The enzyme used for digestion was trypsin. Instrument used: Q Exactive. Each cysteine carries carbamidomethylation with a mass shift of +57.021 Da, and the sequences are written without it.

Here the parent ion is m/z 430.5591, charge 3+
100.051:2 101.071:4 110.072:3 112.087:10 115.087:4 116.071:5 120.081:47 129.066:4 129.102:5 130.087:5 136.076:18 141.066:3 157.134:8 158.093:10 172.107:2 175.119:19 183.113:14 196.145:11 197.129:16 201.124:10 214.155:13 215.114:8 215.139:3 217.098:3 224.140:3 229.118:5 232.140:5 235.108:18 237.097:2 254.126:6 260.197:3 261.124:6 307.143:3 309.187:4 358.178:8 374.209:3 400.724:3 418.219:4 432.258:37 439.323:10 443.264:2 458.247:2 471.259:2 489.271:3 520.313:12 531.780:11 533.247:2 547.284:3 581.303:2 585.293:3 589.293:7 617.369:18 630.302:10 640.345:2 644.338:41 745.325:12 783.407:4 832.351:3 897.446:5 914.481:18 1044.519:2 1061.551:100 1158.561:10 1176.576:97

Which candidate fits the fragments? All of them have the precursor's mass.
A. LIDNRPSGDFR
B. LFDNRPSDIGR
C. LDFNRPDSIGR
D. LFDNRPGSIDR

LDFNRPDSIGR, labeled C. Ion matches (b and y): 2 for A, 7 for B, 10 for C and 6 for D.

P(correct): 99%
Peaks accounted for: 112.087 immonium R-NH3, 120.081 immonium F, 158.093 y1-NH3, 175.119 y1, 201.124 a2, 215.114 y2-NH3, 229.118 b2, 232.140 y2, 358.178 b3-H2O, 400.724 y7^2+, 418.219 int. FNR, 432.258 y4, 533.247 int. DFNR, 547.284 y5, 644.338 y6, 783.407 y7-NH3, 914.481 y8, 1044.519 y9-NH3, 1061.551 y9, 1158.561 y10-H2O, 1176.576 y10